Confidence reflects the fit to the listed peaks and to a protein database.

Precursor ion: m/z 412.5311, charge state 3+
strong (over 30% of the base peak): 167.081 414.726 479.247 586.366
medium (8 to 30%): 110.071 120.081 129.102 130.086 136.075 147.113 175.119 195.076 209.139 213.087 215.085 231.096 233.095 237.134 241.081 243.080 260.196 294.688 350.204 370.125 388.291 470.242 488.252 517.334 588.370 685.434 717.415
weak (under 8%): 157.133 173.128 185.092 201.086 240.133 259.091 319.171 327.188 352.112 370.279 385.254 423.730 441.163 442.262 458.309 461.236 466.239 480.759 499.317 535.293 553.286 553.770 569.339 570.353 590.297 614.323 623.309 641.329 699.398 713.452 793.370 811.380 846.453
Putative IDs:
1. EMEEEAEKLK - confident, 99%
Modifications: none
Molecular formula: C51H86N12O21S
Calculated monoisotopic mass: 1234.5751 Da
Precursor mass error: -2.9 ppm
Backbone bonds with an ion: 9 of 9
Observed mass: 1234.571 Da
Stretches of unproven order: none
Peak assignments: y1-H2O+ at 129.10, y1-NH3+ at 130.09, y1+ at 147.11, a2+ at 233.10, b2-H2O+ at 243.08, y2+ at 260.20, y5++ at 294.69, y6-H2O++ at 350.20, y3-H2O+ at 370.28, y3+ at 388.29, y7-H2O++ at 414.73, y7++ at 423.73, AEKL internal at 442.26, y8-H2O++ at 479.25, y8++ at 488.25, y4-H2O+ at 499.32, y4+ at 517.33, y9++ at 553.77, y5-H2O+ at 570.35, y5+ at 588.37, y6-H2O+ at 699.40, y6+ at 717.42, y7+ at 846.45

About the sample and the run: In terms of species, the sample is from Homo sapiens. Digestion of the proteins employed trypsin. The fragments were produced by HCD.